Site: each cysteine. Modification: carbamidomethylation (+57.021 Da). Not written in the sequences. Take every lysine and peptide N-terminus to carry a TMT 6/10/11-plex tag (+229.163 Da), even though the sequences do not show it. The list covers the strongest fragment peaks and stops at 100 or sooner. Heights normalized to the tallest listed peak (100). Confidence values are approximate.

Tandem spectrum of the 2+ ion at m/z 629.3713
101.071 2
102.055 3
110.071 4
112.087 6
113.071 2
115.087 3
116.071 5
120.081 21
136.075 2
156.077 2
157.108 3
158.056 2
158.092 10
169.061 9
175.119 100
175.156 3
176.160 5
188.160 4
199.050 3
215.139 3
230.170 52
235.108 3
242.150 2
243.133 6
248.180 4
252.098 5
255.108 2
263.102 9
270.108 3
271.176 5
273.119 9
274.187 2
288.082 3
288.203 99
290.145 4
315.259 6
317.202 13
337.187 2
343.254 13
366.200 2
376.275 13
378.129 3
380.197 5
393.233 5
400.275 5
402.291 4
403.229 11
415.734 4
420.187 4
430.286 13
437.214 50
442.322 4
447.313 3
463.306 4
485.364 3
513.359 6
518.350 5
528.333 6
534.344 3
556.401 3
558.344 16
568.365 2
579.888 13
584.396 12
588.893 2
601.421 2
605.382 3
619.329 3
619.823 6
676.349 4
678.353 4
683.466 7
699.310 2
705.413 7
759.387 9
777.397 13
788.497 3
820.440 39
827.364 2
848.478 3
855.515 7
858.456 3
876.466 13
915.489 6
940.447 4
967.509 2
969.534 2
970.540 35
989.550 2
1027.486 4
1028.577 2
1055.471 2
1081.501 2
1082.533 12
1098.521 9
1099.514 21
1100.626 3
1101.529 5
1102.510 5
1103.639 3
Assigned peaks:
* 175.119 = y1
* 288.203 = y2
* 403.229 = y3
* 915.489 = y9
* 343.254 = b1
* 400.275 = b2
* 513.359 = b3
* 584.396 = b4
* 683.466 = b5
* 855.515 = b7
* 970.540 = b8
* 157.108 = y1-H2O
* 158.092 = y1-NH3
* 271.176 = y2-NH3
* 315.259 = a1
* 485.364 = a3
* 556.401 = a4
* 242.150 = internal GLA
* 288.082 = internal GDD
* 112.087 = immonium R-NH3
* 230.170 = intact tag
Likeliest peptide: LGLAVGDDLR (0.99)
Formula: C52[13C]4H97N14[15N]O17
Calculated monoisotopic mass: 1256.7291 Da
Mass error: -0.9 ppm
Bond coverage: 8 of 9
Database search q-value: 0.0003
Precursor neutral mass: 1256.728 Da
Order not fixed by the main ion series: G6-D7
Apparently also in the isolation window: SIQFDFDR, charge 2, m/z 628.83; its peaks: y2 290.145, b2 430.286, y3 437.214, b3 558.344, y5 699.310, b4 705.413, b5 820.440, y6 827.364, y7 940.447, b6 967.509, b7 1082.533

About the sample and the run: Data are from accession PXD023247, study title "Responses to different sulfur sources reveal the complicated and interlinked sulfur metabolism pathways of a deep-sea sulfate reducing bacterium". Species: Oceanidesulfovibrio marinus. Digest: trypsin. Acquired on Q Exactive Plus with HCD.